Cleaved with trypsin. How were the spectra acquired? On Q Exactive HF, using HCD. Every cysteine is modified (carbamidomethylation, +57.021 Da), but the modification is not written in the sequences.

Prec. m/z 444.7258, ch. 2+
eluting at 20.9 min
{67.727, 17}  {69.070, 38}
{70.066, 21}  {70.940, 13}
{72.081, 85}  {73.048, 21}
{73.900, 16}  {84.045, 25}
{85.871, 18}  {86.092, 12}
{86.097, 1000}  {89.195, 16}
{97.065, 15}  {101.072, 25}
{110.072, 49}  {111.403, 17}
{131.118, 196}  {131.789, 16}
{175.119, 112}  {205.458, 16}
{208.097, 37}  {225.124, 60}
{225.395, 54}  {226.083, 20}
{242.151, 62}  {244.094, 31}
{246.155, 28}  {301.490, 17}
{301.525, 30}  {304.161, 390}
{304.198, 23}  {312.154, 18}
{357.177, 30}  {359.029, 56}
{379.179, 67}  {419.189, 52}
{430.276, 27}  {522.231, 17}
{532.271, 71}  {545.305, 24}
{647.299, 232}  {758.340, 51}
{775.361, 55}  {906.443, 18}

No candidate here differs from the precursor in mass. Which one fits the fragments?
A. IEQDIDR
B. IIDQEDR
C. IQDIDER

Candidate C.

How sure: firm
Assignments:
- imm(E-H2O), 84.045
- imm(L/I), 86.097
- imm(Q), 101.072
- y1, 175.119
- b2-NH3, 225.124
- b2, 242.151
- int(QD), 244.094
- y2, 304.161
- b3, 357.177
- y6-H2O^2+, 379.179
- y3, 419.189
- y4, 532.271
- y5, 647.299
- y6-NH3, 758.340
- y6, 775.361